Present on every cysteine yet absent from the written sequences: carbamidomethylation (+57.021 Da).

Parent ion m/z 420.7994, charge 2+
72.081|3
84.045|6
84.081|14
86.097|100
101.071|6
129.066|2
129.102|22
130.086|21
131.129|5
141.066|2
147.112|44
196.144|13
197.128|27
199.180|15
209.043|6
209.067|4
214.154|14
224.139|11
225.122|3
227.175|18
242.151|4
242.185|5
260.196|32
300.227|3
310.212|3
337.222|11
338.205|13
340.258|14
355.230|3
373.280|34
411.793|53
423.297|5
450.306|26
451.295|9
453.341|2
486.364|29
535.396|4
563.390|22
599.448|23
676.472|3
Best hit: QLLLLLK
Certainty: almost certain
Monoisotopic mass: 839.5844 Da | Precursor error: -0.2 ppm | Intensity explained: 89% | Cleavages seen: 5 of 6 | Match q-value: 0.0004 | Neutral mass: 839.584 Da | Stretches of unproven order: Q1-L2
Fragment assignments: 86.10: imm. L/I | 411.79: precursor-H2O²⁺ | 147.11: y1 | 373.28: y3 | 260.20: y2 | 486.36: y4 | 450.31: b4-H2O | 599.45: y5 | 129.10: y1-H2O | 563.39: b5-H2O | 130.09: y1-NH3 | 227.18: int. LL | 199.18: int. LL-CO | 214.15: a2 | 84.08: imm. K-NH3 | 340.26: int. LLL | 338.21: b3-NH3 | 337.22: b3-H2O | 224.14: b2-H2O | 451.30: b4-NH3 | 101.07: a1 | 84.05: imm. Q-NH3 | 242.19: y2-H2O | 242.15: b2 | 300.23: y5²⁺ | 225.12: b2-NH3 | 676.47: b6-H2O | 355.23: b3 | 453.34: int. LLLL

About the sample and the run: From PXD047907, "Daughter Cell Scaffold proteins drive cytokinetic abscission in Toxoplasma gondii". Source species: Toxoplasma gondii GT1. The sample: material: tachyzoites. The peptides result from digestion with trypsin. Instrument used: Q Exactive.